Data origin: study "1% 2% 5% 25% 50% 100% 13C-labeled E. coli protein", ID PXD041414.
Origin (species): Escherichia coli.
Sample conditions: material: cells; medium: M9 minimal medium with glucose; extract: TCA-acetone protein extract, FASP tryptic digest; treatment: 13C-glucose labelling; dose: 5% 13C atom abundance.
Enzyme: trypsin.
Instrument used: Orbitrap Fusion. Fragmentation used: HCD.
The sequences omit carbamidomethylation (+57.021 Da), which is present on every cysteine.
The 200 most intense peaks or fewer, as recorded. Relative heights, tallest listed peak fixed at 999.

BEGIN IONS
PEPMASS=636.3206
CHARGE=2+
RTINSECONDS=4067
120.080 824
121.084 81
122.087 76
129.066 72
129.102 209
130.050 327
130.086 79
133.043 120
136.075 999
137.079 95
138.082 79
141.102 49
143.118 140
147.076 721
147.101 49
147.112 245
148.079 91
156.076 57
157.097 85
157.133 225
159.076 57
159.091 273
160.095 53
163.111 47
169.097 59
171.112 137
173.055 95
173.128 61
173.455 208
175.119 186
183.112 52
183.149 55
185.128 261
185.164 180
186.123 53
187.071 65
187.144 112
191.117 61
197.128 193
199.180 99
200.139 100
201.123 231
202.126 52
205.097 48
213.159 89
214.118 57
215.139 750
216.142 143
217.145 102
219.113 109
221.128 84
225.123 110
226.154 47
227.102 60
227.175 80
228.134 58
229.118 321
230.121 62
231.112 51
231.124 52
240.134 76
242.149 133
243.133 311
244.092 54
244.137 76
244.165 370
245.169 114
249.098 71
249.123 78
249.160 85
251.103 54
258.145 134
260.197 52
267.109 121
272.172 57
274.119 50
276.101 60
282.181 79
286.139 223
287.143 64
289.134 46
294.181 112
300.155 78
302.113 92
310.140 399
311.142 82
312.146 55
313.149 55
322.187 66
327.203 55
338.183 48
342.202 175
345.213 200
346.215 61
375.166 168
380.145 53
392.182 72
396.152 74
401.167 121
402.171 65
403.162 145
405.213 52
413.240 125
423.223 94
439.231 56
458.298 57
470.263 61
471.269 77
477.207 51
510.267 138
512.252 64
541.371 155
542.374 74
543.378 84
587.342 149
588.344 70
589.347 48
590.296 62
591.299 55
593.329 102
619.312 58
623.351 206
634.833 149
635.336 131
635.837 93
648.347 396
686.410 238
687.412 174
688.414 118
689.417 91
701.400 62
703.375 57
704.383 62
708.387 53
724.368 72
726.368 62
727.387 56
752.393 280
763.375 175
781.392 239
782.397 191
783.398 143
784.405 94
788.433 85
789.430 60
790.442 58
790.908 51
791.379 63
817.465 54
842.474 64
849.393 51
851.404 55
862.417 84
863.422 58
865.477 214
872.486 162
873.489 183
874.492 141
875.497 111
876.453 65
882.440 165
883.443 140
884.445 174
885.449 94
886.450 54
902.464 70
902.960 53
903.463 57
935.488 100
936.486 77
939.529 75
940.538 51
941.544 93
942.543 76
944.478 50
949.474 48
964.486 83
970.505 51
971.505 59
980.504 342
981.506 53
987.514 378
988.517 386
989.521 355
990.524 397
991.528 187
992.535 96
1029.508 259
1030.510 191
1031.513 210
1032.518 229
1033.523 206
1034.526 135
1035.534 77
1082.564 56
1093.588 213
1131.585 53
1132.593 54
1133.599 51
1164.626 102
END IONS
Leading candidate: EIFTGMGIEFK
Match probability: 99%
Modified residues: none
Bond coverage: 8 of 10
Protein: Glutamate synthase [NADPH] small chain (gltD, P09832)
Position in protein: 204-214
Protein's organism: Escherichia coli
Order taken from the database: E1-I2, G7-I8
What each peak is: Imm-F at 120.08; Imm-F M+1 at 121.08; y1-H2O at 129.10; y1-NH3 at 130.09; y1 at 147.11; a2 at 215.14; a2 M+1 at 216.14; b2-H2O at 225.12; b2 at 243.13; b2 M+1 at 244.14; y2 at 294.18; y3-H2O at 405.21; y3 at 423.22; y5 at 593.33; y6 at 724.37; y7-H2O at 763.38; y7 at 781.39; y7 M+1 at 782.40; y7 M+2 at 783.40; y7 M+3 at 784.41; y8 at 882.44; y8 M+1 at 883.44; y9 at 1029.51; y9 M+1 at 1030.51; y9 M+2 at 1031.51; y9 M+3 at 1032.52